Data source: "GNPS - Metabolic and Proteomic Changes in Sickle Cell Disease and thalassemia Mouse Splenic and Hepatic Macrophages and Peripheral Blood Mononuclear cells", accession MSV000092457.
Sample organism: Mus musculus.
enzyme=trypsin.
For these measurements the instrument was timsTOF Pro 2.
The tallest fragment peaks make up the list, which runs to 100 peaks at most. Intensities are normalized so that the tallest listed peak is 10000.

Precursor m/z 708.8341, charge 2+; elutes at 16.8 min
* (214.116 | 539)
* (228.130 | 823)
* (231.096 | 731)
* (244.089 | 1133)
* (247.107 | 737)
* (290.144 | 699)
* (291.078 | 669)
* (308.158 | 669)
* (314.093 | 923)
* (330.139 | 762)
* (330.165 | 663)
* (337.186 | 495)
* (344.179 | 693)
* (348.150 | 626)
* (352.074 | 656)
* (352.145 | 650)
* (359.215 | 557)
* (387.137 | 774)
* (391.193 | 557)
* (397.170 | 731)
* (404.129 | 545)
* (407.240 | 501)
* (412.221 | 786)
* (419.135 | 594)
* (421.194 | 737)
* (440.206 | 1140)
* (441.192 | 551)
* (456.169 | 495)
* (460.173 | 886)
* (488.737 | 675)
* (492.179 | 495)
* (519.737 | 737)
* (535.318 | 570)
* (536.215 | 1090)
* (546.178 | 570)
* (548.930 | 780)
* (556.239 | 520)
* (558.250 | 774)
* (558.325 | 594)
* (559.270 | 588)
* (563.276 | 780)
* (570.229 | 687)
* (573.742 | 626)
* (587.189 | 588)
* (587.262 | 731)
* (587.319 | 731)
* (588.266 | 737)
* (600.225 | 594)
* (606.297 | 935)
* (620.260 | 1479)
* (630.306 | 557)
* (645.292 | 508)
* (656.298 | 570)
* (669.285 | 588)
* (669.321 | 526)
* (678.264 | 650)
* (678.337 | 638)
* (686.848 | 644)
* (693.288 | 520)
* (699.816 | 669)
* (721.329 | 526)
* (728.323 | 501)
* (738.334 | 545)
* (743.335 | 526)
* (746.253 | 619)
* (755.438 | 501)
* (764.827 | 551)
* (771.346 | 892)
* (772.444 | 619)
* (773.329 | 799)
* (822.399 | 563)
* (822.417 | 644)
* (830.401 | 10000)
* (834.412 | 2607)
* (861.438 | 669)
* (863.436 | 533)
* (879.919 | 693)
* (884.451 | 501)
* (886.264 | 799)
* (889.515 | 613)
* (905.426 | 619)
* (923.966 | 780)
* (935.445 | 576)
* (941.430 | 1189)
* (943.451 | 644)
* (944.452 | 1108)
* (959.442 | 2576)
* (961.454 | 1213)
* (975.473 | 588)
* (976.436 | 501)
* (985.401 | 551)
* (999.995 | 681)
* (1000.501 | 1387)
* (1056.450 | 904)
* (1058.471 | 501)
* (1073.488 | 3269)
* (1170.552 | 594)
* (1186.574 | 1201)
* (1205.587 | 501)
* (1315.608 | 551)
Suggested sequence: TELNEPLSNEDR
Assignment confidence: 0.99
Formula: C57H93N17O25
Error: +0.6 ppm
Intensity explained: 33%
Bond coverage: 8 of 11
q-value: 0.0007
Source protein: 14-3-3 protein eta (Ywhah, P68510)
Protein positions: 31-42
Species: Mus musculus
Measured neutral mass: 1415.654 Da
Specificity: one end was not made by the enzyme
What each peak is:
- b2, 231.096
- y2, 290.144
- b3, 344.179
- internal PLSN, 412.221
- b4-H2O, 440.206
- b4-NH3, 441.192
- a5, 559.270
- b5, 587.262
- y5, 620.260
- prec-H2O++, 699.816
- y7, 830.401
- b8, 884.451
- y8-H2O, 941.430
- y8, 959.442
- y9-NH3, 1056.450
- y9, 1073.488
- y10, 1186.574
- y11, 1315.608